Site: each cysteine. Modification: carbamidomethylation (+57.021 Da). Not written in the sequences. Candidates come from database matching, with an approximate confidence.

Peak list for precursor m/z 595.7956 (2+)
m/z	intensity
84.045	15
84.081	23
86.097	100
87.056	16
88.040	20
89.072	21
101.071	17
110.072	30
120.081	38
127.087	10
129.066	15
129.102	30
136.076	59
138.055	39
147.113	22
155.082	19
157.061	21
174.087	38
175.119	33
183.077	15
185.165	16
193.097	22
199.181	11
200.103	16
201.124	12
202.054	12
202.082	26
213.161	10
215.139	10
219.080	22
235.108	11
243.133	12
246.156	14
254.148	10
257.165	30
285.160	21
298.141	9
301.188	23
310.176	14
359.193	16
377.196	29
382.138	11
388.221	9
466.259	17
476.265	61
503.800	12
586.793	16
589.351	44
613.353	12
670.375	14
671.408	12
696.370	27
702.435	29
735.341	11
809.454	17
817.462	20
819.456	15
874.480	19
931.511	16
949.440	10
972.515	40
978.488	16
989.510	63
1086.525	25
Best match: NSDGDLIVMAR - near certain, 99%
Formula: C48H83N15O18S
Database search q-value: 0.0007
Neutral mass: 1189.577 Da
Residues whose order the peaks leave open: N1-S2
Peak labels: immonium L/I (86.097), a1 (87.056), immonium D (88.040), a2 (174.087), y1 (175.119), b2 (202.082), y2 (246.156), y3 (377.196), y4 (476.265), prec-H2O++ (586.793), y5 (589.351), y6 (702.435), y7 (817.462), y8 (874.480), y9 (989.510)

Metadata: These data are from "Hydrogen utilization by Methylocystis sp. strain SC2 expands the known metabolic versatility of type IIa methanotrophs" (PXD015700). The sample material stems from Methylocystis hydrogenophila. Experimental condition: strain: SC2; material: cells. Digested with trypsin. The measurements were made on Q Exactive.